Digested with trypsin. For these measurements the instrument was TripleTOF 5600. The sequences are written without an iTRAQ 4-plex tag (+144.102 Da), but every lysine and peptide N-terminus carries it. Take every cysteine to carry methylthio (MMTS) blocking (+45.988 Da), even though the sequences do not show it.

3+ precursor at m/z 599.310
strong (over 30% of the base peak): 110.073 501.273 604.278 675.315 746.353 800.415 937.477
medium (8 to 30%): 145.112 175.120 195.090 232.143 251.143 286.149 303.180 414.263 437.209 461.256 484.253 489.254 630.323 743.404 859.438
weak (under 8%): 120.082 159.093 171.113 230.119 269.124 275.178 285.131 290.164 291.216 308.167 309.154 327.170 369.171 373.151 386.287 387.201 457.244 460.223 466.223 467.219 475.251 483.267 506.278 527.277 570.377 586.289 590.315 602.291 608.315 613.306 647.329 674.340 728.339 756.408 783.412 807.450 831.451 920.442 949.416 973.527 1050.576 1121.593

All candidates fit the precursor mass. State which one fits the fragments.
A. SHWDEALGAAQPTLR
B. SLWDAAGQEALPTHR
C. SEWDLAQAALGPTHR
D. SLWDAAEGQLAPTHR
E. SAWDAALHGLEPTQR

Answer: E

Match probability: 99%
Peak identities:
- imm(H), 110.073
- imm(W), 159.093
- GL internal, 171.113
- y1, 175.120
- b1, 232.143
- y4^2, 251.143
- a2, 275.178
- y2-NH3, 286.149
- b2, 303.180
- LHG internal, 308.167
- AWD internal, 373.151
- y3-NH3, 387.201
- HGLE internal, 437.209
- a3, 461.256
- y4-H2O, 483.267
- y4-NH3, 484.253
- b3, 489.254
- y4, 501.273
- b4, 604.278
- y5-NH3, 613.306
- y5, 630.323
- b5, 675.315
- b6-H2O, 728.339
- y6, 743.404
- b6, 746.353
- y7-NH3, 783.412
- y7, 800.415
- b7, 859.438
- y8-NH3, 920.442
- y8, 937.477
- y9, 1050.576
- y10, 1121.593